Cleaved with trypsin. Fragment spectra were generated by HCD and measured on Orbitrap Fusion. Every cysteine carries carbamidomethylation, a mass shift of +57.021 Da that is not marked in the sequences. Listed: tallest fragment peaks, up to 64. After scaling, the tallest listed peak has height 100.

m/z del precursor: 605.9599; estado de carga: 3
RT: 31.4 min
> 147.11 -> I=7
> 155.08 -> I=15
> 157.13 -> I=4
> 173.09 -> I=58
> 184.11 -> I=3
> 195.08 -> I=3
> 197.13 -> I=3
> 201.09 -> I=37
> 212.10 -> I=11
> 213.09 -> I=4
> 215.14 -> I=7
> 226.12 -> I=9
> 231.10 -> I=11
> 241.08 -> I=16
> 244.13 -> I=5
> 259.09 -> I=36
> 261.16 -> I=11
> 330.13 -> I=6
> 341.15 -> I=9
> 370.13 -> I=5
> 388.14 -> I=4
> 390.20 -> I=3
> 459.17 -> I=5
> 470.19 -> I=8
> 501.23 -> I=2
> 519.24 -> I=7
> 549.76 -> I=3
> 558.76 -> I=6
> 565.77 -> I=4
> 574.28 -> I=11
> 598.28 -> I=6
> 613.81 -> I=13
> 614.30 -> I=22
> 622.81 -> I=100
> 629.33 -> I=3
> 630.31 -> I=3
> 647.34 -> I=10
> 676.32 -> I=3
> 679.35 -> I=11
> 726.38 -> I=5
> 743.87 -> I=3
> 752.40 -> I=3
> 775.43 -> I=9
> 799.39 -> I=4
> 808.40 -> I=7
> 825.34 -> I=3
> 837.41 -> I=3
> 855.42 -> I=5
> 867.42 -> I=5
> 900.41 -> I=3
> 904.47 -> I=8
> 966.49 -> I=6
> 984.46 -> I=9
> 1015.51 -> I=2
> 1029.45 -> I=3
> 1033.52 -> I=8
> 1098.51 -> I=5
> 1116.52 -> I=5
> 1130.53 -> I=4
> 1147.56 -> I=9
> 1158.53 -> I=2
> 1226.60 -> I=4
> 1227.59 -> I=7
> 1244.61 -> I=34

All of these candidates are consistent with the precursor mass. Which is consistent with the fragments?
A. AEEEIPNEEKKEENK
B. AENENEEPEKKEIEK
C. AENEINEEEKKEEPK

Answer: A
Number of matched b and y ions: 18 for A, 3 for B and 4 for C.

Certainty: 99%
Matched peaks: y1 = 147.11, a2 = 173.09, PN-CO internal = 184.11, b2 = 201.09, PN internal = 212.10, EE-CO internal = 231.10, EE-H2O internal = 241.08, y2-NH3 = 244.13, EE internal = 259.09, y2 = 261.16, b3 = 330.13, PNE internal = 341.15, EEE-H2O internal = 370.13, EEE internal = 388.14, y3 = 390.20, b4 = 459.17, PNEE internal = 470.19, y4-H2O = 501.23, y4 = 519.24, y9-NH3++ = 565.77, y9++ = 574.28, PNEEK internal = 598.28, y10-H2O++ = 613.81, y10-NH3++ = 614.30, y10++ = 622.81, y5-H2O = 629.33, y5-NH3 = 630.31, y5 = 647.34, y11++ = 679.35, PNEEKK internal = 726.38, y12++ = 743.87, y6 = 775.43, y13-H2O++ = 799.39, y13++ = 808.40, y7 = 904.47, y8-H2O = 1015.51, y8 = 1033.52, y9-NH3 = 1130.53, y9 = 1147.56, y10-H2O = 1226.60, y10-NH3 = 1227.59, y10 = 1244.61